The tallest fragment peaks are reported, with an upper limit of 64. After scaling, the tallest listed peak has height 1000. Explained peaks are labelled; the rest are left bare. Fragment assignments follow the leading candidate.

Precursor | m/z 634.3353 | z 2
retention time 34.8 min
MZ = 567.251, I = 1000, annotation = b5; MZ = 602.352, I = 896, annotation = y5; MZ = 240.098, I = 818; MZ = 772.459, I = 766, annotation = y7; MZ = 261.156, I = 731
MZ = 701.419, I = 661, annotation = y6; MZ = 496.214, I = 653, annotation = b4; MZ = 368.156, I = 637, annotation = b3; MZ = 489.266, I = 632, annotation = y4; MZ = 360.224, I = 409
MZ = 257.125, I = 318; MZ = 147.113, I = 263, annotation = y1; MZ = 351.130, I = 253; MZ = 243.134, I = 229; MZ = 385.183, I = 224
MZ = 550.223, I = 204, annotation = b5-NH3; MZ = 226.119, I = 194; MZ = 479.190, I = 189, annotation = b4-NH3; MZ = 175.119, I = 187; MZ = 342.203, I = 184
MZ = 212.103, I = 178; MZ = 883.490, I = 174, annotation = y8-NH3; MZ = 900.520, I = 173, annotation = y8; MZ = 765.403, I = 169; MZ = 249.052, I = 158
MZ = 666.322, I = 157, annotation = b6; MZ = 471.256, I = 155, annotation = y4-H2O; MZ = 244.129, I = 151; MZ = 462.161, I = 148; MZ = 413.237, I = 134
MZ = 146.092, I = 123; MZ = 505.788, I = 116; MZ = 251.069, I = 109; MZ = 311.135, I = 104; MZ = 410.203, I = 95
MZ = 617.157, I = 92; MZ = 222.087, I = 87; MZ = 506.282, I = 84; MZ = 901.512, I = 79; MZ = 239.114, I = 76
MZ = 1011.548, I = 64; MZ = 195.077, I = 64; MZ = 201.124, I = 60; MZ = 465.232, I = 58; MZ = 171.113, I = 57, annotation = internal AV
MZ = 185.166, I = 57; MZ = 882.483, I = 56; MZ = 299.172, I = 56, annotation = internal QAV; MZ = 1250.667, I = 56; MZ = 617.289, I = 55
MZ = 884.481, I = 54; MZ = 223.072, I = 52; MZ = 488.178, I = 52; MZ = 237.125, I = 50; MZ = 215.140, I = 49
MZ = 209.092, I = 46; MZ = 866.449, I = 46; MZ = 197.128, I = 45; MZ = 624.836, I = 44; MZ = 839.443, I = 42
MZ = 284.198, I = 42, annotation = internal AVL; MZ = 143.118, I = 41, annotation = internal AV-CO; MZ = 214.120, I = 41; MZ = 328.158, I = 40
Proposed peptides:
* TEHQAVLAE(+14.02)QK | 75%
* TEHQAVLAEQK(+14.02) | 10%
Protein's organism: Homo sapiens

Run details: The sample analysed here came from Homo sapiens. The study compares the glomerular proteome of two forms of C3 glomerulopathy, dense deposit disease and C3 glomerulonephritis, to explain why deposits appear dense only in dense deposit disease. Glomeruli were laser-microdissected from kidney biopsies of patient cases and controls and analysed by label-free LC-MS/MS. Recorded for this sample: material: laser-microdissected glomeruli (FFPE kidney biopsy); clinical group: C3 glomerulonephritis. Enzyme: trypsin.